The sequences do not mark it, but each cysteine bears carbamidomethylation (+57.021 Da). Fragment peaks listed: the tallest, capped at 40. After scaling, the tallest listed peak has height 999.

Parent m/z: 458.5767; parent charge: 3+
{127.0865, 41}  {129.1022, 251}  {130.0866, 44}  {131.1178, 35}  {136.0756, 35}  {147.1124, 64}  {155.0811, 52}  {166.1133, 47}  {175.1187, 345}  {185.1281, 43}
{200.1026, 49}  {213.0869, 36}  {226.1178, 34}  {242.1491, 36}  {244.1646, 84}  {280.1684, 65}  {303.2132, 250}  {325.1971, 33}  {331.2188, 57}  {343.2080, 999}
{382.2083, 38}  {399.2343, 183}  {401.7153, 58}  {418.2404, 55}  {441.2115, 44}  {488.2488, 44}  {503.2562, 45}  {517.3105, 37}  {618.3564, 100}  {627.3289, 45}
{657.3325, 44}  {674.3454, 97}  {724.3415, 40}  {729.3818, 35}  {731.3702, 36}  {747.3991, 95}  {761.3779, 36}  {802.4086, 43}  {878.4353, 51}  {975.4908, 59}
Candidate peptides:
1) KAGAAPMETVDKR - 0.99
Formula: C57H100N18O19S; Mass error: -3.6 ppm; Share of listed intensity explained: 37%; Bond coverage: 8 of 12; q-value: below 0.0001; Protein: Selenoprotein H (Selenoh, Q3UQA7); Location: 9-21; Taxon: Mus musculus; Neutral mass: 1372.708 Da
Annotation:
{127.0865, 41} [n/a]  {129.1022, 251} [n/a]  {130.0866, 44} [n/a]  {131.1178, 35} [n/a]  {136.0756, 35} [n/a]  {147.1124, 64} [n/a]  {155.0811, 52} [n/a]  {166.1133, 47} [n/a]  {175.1187, 345} [y1]  {185.1281, 43} [n/a]
{200.1026, 49} [internal AGA]  {213.0869, 36} [n/a]  {226.1178, 34} [n/a]  {242.1491, 36} [n/a]  {244.1646, 84} [n/a]  {280.1684, 65} [n/a]  {303.2132, 250} [y2]  {325.1971, 33} [n/a]  {331.2188, 57} [n/a]  {343.2080, 999} [n/a]
{382.2083, 38} [b5-NH3]  {399.2343, 183} [b5]  {401.7153, 58} [n/a]  {418.2404, 55} [y3]  {441.2115, 44} [n/a]  {488.2488, 44} [y8++]  {503.2562, 45} [n/a]  {517.3105, 37} [y4]  {618.3564, 100} [y5]  {627.3289, 45} [b7]
{657.3325, 44} [n/a]  {674.3454, 97} [n/a]  {724.3415, 40} [n/a]  {729.3818, 35} [y6-H2O]  {731.3702, 36} [n/a]  {747.3991, 95} [y6]  {761.3779, 36} [n/a]  {802.4086, 43} [n/a]  {878.4353, 51} [y7]  {975.4908, 59} [y8]

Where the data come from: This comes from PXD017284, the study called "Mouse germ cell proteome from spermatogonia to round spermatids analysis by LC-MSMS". The biological source of the sample is Mus musculus. Conditions of this sample: material: male germ cells; time: round spermatids; fraction: fraction 1. Digestion protease: trypsin. Tandem mass spectra were obtained on Q Exactive HF by means of HCD fragmentation.